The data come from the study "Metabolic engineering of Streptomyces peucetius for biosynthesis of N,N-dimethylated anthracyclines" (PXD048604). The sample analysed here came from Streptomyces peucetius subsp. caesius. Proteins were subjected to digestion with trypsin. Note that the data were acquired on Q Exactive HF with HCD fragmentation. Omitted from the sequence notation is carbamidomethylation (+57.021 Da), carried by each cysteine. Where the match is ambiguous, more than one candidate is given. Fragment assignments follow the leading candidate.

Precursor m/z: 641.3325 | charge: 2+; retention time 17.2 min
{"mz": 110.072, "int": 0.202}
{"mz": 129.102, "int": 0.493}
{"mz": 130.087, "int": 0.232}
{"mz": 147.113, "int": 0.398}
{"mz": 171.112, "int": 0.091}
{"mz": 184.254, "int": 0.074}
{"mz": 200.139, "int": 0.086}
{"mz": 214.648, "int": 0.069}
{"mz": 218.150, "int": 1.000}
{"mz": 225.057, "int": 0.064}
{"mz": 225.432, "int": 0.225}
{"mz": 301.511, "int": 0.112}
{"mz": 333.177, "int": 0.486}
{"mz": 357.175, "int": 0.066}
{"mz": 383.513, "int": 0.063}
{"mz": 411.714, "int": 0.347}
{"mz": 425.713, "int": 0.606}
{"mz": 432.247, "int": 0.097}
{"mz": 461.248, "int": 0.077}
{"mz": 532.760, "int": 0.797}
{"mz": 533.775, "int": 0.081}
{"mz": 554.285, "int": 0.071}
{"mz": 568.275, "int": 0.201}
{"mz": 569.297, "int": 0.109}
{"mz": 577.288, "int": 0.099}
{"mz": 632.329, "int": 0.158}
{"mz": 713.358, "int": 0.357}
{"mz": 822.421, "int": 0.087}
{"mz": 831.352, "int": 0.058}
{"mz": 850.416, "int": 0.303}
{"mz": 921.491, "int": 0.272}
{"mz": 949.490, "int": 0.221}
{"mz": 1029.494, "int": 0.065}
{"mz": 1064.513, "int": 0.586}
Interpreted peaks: 147.113 = y1, 218.150 = y2, 333.177 = y3, 432.247 = y4, 569.297 = y5, 171.112 = b2, 357.175 = b4, 713.358 = b7, 850.416 = b8, 425.713 = b8 2+, 949.490 = b9, 1064.513 = b10, 532.760 = b10 2+, 568.275 = b11 2+, 129.102 = y1-H2O, 130.087 = y1-NH3, 200.139 = y2-H2O, 822.421 = a8, 921.491 = a9, 632.329 = precursor-H2O 2+, 110.072 = immonium H
Candidate peptides:
1. LGADRAEHVDAK (confidence 99%)
Mods: none
Theoretical neutral mass: 1280.6473 Da
Matched intensity: 83%
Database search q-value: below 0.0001
Order taken from the database: L1-G2, A3-D4, R5-E7